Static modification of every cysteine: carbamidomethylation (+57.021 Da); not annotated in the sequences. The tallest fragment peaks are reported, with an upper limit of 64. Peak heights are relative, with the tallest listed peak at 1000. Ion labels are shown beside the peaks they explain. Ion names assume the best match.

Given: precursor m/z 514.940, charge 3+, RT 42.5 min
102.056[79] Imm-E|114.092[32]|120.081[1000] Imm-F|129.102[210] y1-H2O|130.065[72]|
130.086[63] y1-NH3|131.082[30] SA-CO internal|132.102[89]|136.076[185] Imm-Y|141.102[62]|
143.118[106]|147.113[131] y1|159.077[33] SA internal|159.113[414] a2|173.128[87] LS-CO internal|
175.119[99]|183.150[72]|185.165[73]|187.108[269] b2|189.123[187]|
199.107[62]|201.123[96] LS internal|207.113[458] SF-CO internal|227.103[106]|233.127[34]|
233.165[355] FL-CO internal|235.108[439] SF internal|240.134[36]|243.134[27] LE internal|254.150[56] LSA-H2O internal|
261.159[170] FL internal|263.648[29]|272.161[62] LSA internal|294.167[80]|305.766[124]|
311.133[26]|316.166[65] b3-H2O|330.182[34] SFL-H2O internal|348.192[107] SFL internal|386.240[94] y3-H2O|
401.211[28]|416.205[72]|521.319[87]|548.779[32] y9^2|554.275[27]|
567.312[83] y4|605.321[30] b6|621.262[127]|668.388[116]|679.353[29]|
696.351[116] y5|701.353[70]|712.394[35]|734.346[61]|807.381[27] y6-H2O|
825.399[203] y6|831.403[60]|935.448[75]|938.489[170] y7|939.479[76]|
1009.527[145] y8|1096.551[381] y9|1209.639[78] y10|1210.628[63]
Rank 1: VSFLSALEEYT(+27.99)KK
ID confidence: 80%
Alternatives: VSFLSALEEYTK(+27.99)K (prob. 5%)
Positional isomers that this scan does not fully resolve.
Organism: Homo sapiens
Neutral mass: 1541.798 Da

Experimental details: The biological source of the sample is Homo sapiens. Sample details: material: HDL from plasma; clinical group: healthy control (potential kidney donor). Enzyme used for proteolysis: trypsin. The measurements were made on Q Exactive.